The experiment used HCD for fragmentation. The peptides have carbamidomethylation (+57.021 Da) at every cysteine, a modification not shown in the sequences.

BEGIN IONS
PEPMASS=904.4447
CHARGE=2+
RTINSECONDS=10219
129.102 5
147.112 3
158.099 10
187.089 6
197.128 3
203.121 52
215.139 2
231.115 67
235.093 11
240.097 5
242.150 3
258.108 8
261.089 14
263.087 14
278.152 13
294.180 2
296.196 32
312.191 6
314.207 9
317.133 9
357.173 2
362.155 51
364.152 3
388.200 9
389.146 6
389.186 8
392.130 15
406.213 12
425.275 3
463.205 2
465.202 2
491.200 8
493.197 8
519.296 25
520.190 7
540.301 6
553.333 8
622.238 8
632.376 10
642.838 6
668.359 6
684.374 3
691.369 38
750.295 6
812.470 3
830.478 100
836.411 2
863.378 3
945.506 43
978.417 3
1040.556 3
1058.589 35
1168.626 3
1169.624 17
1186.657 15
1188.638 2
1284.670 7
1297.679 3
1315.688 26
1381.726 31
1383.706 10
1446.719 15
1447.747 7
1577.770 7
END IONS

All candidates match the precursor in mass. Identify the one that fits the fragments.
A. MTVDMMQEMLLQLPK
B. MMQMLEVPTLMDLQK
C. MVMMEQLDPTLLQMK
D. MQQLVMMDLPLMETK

Candidate C.

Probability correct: 0.99
Fragment assignments: 830.478 (y7), 231.115 (b2), 203.121 (a2), 362.155 (b3), 945.506 (y8), 1058.589 (y9), 1315.688 (y11), 519.296 (y4), 1169.624 (y10-NH3), 1446.719 (y12), 392.130 (internal MME), 1186.657 (y10), 261.089 (internal ME), 263.087 (internal MM), 278.152 (y2), 406.213 (y3), 235.093 (internal MM-CO), 632.376 (y5), 388.200 (y3-H2O), 491.200 (internal VMME), 389.186 (y3-NH3), 622.238 (b5), 553.333 (internal PTLLQ), 258.108 (internal EQ), 493.197 (b4), 1577.770 (y13), 520.190 (internal MMEQ), 750.295 (b6), 389.146 (internal MEQ), 312.191 (internal PTL), 129.102 (y1-H2O), 240.097 (internal EQ-H2O), 197.128 (internal TL-H2O), 1297.679 (y11-H2O), 684.374 (internal PTLLQM), 242.150 (internal QL), 812.470 (y7-H2O), 147.112 (y1), 425.275 (internal PTLL), 863.378 (b7), 1168.626 (y10-H2O), 294.180 (internal PTL-H2O), 357.173 (internal QLD), 215.139 (internal TL), 465.202 (a4)